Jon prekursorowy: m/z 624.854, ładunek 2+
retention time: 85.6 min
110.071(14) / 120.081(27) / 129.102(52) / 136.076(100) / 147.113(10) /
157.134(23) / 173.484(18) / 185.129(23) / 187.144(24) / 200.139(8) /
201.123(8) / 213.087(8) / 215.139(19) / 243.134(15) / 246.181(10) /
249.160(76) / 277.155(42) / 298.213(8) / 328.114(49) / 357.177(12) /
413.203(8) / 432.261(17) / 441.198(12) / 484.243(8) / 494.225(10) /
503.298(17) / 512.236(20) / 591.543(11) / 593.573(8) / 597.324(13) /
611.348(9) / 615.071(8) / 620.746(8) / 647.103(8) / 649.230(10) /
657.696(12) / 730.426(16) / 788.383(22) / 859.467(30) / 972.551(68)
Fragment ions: 129.102 [y1-H2O], 136.076 [imm. Y], 147.113 [y1], 157.134 [internal-LA-CO], 185.129 [internal-LA], 215.139 [internal-LE-CO], 243.134 [internal-LE], 246.181 [y2], 249.160 [a2], 277.155 [b2], 357.177 [internal-LEN], 432.261 [y3], 503.298 [y4], 730.426 [y6], 859.467 [y7], 972.551 [y8]
Assignment: YLLENLAWVK
Chance of being right: 0.60
Also possible: YLLENIAWVK, 0.40
Neutral mass: 1247.693 Da

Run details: Species of origin: Homo sapiens. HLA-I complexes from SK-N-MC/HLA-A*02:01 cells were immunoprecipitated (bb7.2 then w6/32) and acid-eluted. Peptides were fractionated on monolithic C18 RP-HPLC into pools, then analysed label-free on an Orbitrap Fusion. Conditions of this sample: run type: fraction series; strain: SK-N-MC expressing HLA-A*02:01; material: cells; health: Ewing sarcoma; treatment: interferon gamma; dose: 100 IU/mL; time: 24 h; extract: HLA class I peptides (bb7.2 immunoprecipitation); fraction: 3. Note that the peptides were measured with no protease digestion. Precursors were fragmented using HCD; instrument: Orbitrap Fusion.